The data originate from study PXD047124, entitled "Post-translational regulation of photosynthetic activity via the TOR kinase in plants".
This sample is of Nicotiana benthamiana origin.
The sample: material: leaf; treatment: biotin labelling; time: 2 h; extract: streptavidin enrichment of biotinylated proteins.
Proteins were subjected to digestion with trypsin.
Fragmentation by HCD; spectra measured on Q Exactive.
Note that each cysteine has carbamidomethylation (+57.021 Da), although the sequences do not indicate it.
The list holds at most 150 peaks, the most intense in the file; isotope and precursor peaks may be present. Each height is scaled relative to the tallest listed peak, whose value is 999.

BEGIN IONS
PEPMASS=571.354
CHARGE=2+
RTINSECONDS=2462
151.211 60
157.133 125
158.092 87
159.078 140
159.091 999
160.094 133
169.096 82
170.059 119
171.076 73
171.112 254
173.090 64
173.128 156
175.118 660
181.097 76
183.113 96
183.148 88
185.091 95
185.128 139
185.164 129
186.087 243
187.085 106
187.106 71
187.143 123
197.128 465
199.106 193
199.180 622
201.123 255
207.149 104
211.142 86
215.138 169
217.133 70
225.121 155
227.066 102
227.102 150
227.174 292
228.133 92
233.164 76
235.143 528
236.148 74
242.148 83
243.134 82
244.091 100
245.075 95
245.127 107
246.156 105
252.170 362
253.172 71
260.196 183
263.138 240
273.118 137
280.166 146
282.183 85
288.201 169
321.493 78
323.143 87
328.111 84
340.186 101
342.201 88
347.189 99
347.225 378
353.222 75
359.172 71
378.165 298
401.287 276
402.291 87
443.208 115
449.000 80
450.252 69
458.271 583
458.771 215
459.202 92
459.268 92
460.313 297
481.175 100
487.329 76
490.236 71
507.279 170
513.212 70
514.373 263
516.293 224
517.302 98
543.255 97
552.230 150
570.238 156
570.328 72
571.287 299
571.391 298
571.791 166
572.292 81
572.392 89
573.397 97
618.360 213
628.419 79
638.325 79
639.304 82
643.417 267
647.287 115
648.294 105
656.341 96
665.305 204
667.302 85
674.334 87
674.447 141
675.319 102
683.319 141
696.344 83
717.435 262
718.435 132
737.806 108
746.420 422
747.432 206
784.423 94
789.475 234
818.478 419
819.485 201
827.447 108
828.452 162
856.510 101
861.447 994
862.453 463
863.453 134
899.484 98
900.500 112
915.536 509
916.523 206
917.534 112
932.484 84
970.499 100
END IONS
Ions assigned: a2+ 199.180; y8++ 458.271; y8+ 915.536; y7+ 818.478; b2+ 227.174; y6+ 717.435; y8++ iso1 458.771; y5+ 618.360; y7+ iso1 819.485; y2+ 260.196; y6+ iso1 718.435; y8++ iso2 459.268; y4+ 487.329
Best candidate: LLPTVMNLLK (prob. 99%)
Formula: C53H96N12O13S | Calculated mass: 1140.6941 Da | Explained intensity: 17%